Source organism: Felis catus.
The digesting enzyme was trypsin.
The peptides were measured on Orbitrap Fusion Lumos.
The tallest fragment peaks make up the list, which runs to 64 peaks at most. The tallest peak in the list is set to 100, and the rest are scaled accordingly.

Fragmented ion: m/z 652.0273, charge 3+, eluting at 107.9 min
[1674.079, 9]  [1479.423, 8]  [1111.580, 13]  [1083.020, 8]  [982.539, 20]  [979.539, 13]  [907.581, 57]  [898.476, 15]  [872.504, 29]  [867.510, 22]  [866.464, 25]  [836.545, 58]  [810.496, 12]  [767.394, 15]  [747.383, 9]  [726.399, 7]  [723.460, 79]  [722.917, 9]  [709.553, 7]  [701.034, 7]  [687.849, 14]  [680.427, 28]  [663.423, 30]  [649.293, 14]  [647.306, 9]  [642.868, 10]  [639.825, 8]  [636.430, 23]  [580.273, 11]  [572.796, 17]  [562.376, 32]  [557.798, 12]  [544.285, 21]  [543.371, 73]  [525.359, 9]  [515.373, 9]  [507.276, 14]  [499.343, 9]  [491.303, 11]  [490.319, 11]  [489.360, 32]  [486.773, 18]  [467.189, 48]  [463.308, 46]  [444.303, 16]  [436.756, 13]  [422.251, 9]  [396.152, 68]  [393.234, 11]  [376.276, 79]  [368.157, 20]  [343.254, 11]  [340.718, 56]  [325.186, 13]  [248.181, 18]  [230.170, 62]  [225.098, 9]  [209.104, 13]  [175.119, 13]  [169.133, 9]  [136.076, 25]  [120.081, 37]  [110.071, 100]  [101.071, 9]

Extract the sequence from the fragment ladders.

Precursor record: m/z 652.0273 | charge 3+ | neutral mass 1953.060 Da.

y ions read from the C-terminal end; the starting point is water plus a proton (19.018):
y1 376.276: +357.258 = K(+229.16)
y2 463.308: +87.032 = S
y3 562.376: +99.068 = V
y4 663.423: +101.047 = T
y5 810.496: +147.073 = F
y6 867.510: +57.014 = G
y7 982.539: +115.029 = possibly D
y8 1111.580: +129.041 = E
Remainder from the last y ion to MH+: 842.49 = unidentified residues

For the b series, read from the N-terminus and start from a proton (1.007):
b1 343.254: +342.247 = L/I with the terminal +229.16
b2 444.303: +101.049 = T
b3 543.371: +99.068 = V
b4 680.427: +137.056 = H

Joining the ladders at b 680.427 and y 1111.580: 163.07 = Y

Combined: (+229.16)-LTVHYE<115.029>GFTVSK(+229.16). These steps give only the mass of each gap. Any L could be I.

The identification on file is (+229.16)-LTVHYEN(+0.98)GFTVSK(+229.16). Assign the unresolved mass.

115.029: N(+0.98), 115.027 by calculation
Peptide mass: 1953.061 Da (calculated).

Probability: 0.99
Explained peaks: 110.07 (immonium H), 120.08 (immonium F), 136.08 (immonium Y), 230.17 (intact tag), 340.72 (b4++), 343.25 (b1), 376.28 (y1), 422.25 (b5++), 444.30 (b2), 463.31 (y2), 486.77 (b6++), 515.37 (a3), 525.36 (b3-H2O), 543.37 (b3), 544.29 (b7++), 562.38 (y3), 572.80 (b8++), 663.42 (y4), 680.43 (b4), 687.85 (b10-H2O++), 747.38 (y11-NH3++), 810.50 (y5), 867.51 (y6), 982.54 (y7), 1111.58 (y8)